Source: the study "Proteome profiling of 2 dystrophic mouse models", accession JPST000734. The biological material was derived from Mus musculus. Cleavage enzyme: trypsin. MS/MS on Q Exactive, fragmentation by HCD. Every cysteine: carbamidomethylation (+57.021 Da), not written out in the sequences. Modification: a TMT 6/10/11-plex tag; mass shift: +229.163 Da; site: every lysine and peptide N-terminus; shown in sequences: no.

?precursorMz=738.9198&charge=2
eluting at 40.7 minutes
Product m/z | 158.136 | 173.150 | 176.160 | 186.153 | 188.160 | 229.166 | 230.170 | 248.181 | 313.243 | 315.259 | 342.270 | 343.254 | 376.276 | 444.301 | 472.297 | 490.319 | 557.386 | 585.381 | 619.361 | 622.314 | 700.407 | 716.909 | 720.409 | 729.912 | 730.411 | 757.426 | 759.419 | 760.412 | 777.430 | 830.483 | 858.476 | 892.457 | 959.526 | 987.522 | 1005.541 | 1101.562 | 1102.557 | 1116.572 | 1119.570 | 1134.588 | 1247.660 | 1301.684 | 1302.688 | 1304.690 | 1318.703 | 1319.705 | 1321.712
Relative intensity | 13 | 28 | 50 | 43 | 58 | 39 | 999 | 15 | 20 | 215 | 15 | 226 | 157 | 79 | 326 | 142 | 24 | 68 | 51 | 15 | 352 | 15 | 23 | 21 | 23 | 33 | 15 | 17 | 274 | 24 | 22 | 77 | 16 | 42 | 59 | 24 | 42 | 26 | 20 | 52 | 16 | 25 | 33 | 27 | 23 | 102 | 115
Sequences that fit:
  IELDGTENK: highly likely
  LELDGTENK: less likely
The sequence fits with Ile and with Leu.
Mods: only the fixed ones
Molecular formula: C58[13C]8H111N13[15N]2O22
Theoretical neutral mass: 1475.8237 Da
Precursor mass error: +0.9 ppm
Explained intensity: 82%
Cleavages seen: 8 of 8
Cleavage: one end was not made by the enzyme
Fragment assignments (first sequence): 230.17: tag ion; 700.41: b4; 472.30: b2; 777.43: y5; 343.25: b1; 315.26: a1; 376.28: y1; 490.32: y2; 444.30: a2; 892.46: y6; 585.38: b3; 1005.54: y7; 1134.59: y8; 619.36: y3; 987.52: b7; 757.43: b5; 1116.57: y8-18; 830.48: a6; 557.39: a3; 1101.56: b8; 730.41: p-17(2+); 720.41: y4; 858.48: b6; 729.91: p-18(2+); 959.53: a7; 759.42: y5-18